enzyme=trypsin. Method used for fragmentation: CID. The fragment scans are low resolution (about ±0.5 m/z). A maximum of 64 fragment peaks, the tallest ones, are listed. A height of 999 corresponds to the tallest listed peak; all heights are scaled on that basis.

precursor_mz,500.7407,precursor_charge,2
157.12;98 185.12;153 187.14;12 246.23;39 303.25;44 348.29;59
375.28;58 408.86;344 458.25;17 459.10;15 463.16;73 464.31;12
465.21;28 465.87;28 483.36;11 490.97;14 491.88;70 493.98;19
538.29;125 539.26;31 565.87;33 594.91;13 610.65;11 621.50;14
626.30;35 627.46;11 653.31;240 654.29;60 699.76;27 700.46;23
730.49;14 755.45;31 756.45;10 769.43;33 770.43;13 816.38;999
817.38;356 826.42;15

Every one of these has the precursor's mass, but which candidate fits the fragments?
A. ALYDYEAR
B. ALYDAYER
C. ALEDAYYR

A fits best. Matching b and y ions: 13 for A, 9 for B and 5 for C.

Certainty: very high
Annotation:
- y2, 246.23
- y3, 375.28
- y4, 538.29
- y5, 653.31
- y6, 816.38
- y6 2+, 408.86
- y7 2+, 465.21
- b2, 185.12
- b3, 348.29
- b4, 463.16
- b5, 626.30
- b6, 755.45
- b7, 826.42
- a2 or y1-H2O, 157.12
- parent-H2O 2+, 491.88
- b4 isotope, 464.31
- y4 isotope, 539.26
- b5 isotope, 627.46
- y5 isotope, 654.29
- b6 isotope, 756.45
- y6 isotope, 817.38